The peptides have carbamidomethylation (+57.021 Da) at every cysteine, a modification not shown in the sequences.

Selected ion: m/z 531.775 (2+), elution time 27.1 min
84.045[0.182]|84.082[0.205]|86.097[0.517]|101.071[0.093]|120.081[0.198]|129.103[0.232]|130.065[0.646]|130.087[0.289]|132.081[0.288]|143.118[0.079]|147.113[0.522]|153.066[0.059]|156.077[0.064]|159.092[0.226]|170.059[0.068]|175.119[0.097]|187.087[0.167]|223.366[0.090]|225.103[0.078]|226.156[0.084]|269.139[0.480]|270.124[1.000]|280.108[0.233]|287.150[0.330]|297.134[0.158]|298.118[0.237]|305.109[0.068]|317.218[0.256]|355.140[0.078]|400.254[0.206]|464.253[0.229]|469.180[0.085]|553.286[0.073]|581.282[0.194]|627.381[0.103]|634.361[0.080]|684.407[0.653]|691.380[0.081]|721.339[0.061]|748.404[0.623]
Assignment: QWGGGIM[+15.9949]GIK
Estimated confidence: 0.99
Protein: 60S ribosomal protein L8 (SMACR_03419, A0A8S8ZCL8); Protein positions: 235-244; Neutral mass: 1061.535 Da
Peak labels: 84.045 immonium Q-NH3, 84.082 immonium K-NH3, 86.097 immonium L/I, 101.071 a(1), 129.103 y(1)-H2O, 130.087 y(1)-NH3, 147.113 y(1), 159.092 immonium W, 287.150 a(2), 297.134 b(2)-H2O, 298.118 b(2)-NH3, 317.218 y(3), 355.140 b(3)-NH3, 400.254 y(4)-CH4SO, 464.253 y(4), 469.180 b(5)-NH3, 581.282 b(6)-H2O, 627.381 y(7)-CH4SO, 634.361 y(6), 684.407 y(8)-CH4SO, 691.380 y(7), 748.404 y(8)

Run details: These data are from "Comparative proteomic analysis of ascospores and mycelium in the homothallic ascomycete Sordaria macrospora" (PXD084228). Material from Sordaria macrospora was analysed. Sample conditions: genotype: wild type; medium: SWG medium. The proteins underwent trypsin digestion. Setup: Q Exactive HF, HCD.